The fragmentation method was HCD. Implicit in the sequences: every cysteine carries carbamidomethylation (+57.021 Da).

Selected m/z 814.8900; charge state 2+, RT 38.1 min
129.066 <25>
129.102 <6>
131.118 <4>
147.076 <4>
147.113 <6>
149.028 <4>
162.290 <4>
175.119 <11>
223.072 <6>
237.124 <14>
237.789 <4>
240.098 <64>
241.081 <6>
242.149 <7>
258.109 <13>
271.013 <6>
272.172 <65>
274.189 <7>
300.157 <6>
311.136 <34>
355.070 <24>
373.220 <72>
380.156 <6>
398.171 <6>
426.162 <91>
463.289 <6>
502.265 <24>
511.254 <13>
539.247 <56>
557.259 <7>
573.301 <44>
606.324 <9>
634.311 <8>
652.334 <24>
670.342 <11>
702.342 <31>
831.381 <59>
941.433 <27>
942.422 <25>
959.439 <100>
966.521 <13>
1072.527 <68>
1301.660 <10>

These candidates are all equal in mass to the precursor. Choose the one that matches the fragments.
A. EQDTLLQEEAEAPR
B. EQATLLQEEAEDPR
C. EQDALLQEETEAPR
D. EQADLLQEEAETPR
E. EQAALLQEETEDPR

D
Looking at matched b and y ions, we get 3 for A, 3 for B, 10 for C, 12 for D and 3 for E.

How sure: very high
Matched peaks:
mz,ion
959.439,y8
426.162,b4-H2O
373.220,y3
1072.527,y9
272.172,y2
240.098,b2-H2O
831.381,y7
539.247,b5-H2O
573.301,y5
311.136,b3-H2O
702.342,y6
941.433,y8-H2O
942.422,y8-NH3
502.265,y4
652.334,b6-H2O
258.109,b2
670.342,b6
175.119,y1
557.259,b5
242.149,LQ internal
241.081,b2-NH3
300.157,ADL internal